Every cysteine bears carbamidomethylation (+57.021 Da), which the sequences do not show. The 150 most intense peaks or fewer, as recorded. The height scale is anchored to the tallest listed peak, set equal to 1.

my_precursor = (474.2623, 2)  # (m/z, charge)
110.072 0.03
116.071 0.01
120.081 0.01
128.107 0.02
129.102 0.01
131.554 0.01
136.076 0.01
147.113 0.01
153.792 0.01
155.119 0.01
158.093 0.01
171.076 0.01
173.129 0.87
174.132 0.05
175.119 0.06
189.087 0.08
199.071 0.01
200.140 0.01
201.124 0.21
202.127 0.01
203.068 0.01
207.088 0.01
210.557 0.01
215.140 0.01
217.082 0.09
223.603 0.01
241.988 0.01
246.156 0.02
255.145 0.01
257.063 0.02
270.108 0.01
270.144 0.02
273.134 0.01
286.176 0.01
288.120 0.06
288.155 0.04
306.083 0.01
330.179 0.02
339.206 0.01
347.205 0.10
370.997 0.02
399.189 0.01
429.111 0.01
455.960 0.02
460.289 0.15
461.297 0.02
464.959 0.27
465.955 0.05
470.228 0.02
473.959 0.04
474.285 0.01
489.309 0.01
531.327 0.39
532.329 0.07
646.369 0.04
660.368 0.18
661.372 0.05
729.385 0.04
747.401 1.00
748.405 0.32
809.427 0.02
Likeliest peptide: SLSEAITAR [high, 99%]
Mods: none; Theoretical neutral mass: 946.5084 Da; Error: +1.8 ppm; Source protein: Unconventional myosin-IXb (MYO9B, Q13459); Position in protein: 470-478; Residues the ladder does not order: S1-L2
Marked peaks: 158.09 is y_1-NH3+, 173.13 is a_2+, 174.13 is a_2+ 13C, 175.12 is y_1+, 189.09 is SE-CO internal, 199.07 is SE-H2O internal, 201.12 is b_2+, 202.13 is b_2+ 13C, 215.14 is IT internal, 217.08 is SE internal, 246.16 is y_2+, 270.11 is SEA-H2O internal, 270.14 is b_3-H2O+, 286.18 is AIT internal, 288.12 is SEA internal, 288.16 is b_3+, 330.18 is y_3-NH3+, 347.21 is y_3+, 399.19 is b_4-H2O+, 460.29 is y_4+, 470.23 is b_5-H2O+, 531.33 is y_5+, 532.33 is y_5+ 13C, 660.37 is y_6+, 661.37 is y_6+ 13C, 729.39 is y_7-H2O+, 747.40 is y_7+, 748.41 is y_7+ 13C

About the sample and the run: The sample was obtained from Homo sapiens. The fragmentation method was HCD.